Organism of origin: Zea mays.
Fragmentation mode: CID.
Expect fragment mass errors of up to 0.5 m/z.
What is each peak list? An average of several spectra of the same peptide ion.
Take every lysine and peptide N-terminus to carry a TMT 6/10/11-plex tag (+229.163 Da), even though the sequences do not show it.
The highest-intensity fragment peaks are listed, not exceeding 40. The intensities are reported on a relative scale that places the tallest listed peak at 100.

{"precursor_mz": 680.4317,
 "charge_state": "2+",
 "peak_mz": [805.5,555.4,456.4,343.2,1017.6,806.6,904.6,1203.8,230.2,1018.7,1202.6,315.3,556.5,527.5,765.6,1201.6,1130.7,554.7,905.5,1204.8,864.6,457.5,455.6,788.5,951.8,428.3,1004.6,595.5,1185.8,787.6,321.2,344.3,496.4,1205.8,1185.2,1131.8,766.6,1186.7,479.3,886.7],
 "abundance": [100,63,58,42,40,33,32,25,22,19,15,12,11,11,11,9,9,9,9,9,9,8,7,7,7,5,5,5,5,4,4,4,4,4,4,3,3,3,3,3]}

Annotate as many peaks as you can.
y4 496.4, y5 595.5, y7 805.5, y8 904.6, y9 1017.6, b1 343.2, b2 456.4, b3 555.4, b5 765.6, b6 864.6, b7 951.8, b9 1185.8, y2-17 321.2, y4-17 479.3, y7-18 787.6, y7-17 788.5, y8-18 886.7, b8-18 1004.6, a1 315.3, a2 428.3, a3 527.5, b2 M+1 457.5, b3 M+1 556.5, b5 M+1 766.6, y7 M+1 806.6, y8 M+1 905.5, y9 M+1 1018.7, b9 M+1 1186.7

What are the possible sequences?
1. LLVPLVSAYR - 99%

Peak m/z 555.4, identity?
m/z 555.4 corresponds to b3, i.e. the first 3 residues (LLV), charge 1+.

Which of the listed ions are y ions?
y4, y5, y7, y8 and y9.